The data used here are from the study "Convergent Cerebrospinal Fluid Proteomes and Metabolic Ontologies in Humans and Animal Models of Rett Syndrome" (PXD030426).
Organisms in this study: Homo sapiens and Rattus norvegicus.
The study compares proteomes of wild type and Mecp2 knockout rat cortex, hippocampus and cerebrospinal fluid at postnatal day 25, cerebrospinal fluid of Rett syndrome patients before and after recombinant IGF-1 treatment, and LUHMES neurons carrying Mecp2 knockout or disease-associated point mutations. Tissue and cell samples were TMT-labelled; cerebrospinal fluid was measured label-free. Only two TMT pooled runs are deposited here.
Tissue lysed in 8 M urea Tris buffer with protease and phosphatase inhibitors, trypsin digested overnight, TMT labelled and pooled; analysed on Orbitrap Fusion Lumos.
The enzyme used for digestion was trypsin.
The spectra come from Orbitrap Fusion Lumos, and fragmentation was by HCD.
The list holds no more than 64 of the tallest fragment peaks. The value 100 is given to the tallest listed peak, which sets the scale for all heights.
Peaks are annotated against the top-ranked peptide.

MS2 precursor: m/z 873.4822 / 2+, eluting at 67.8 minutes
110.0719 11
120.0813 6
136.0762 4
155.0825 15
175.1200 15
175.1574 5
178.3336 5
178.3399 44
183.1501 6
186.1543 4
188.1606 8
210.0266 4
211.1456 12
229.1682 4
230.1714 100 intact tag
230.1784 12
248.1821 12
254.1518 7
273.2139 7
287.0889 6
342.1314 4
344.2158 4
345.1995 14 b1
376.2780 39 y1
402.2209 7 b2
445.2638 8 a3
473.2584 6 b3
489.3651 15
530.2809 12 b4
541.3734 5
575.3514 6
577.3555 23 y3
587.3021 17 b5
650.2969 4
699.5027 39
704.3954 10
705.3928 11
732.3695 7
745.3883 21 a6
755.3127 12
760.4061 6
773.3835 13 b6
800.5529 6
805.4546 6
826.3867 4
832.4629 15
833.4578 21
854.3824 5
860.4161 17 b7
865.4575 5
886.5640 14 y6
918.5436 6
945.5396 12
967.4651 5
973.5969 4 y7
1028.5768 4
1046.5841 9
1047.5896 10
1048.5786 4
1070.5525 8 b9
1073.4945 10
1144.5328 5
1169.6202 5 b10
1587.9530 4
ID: [+229.1629]-DGAGGWSPLVSNK[+229.1629] (firm)
PTMs: a TMT 6/10/11-plex tag on the N-terminus and a TMT 6/10/11-plex tag on K13; Theoretical neutral mass: 1744.9514 Da; Precursor error: -0.9 ppm; Backbone bonds with an ion: 10 of 12; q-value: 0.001; Neutral mass: 1744.950 Da; Order not fixed by the main ion series: P8-L9, S11-N12